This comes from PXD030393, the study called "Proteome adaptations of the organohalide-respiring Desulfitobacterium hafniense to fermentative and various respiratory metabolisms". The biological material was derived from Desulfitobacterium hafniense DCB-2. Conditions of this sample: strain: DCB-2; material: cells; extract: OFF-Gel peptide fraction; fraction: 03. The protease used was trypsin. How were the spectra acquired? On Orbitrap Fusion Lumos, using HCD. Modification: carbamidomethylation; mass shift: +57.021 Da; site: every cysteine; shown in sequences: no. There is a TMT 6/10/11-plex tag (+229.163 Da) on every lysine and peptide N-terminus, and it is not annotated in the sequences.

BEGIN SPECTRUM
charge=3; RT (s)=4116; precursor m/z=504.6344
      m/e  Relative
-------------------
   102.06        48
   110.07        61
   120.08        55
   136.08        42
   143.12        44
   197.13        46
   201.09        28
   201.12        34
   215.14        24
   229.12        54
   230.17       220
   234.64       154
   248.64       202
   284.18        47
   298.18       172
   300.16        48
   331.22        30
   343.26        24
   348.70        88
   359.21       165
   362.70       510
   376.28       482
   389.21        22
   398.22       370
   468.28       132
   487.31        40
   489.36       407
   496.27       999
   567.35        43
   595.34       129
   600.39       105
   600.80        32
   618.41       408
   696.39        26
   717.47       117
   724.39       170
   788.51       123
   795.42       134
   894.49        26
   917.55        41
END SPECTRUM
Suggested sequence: EHVEAVELK
Conf.: very strong
Mods: only the fixed ones; Theoretical neutral mass: 1510.8761 Da; Error: +3.5 ppm; Explained intensity: 90%; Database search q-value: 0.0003; Protein: FAD-dependent pyridine nucleotide-disulphide oxidoreductase (Dhaf_0883, B8FX60); Residues: 213-221; Neutral mass: 1510.881 Da; Order not shown by the fragments: none
Peak assignments: 102.06 (Imm-E), 110.07 (Imm-H), 201.09 (int EA), 201.12 (int VE-CO), 229.12 (int VE), 230.17 (whole tag), 248.64 (b2++), 298.18 (b3++), 300.16 (int VEA), 331.22 (a1), 359.21 (b1), 362.70 (b4++), 376.28 (y1), 389.21 (b5-H2O++), 398.22 (b5++), 468.28 (a2), 489.36 (y2), 496.27 (b2), 567.35 (a3), 595.34 (b3), 600.39 (y3-H2O), 618.41 (y3), 696.39 (a4), 717.47 (y4), 724.39 (b4), 788.51 (y5), 795.42 (b5), 894.49 (b6), 917.55 (y6)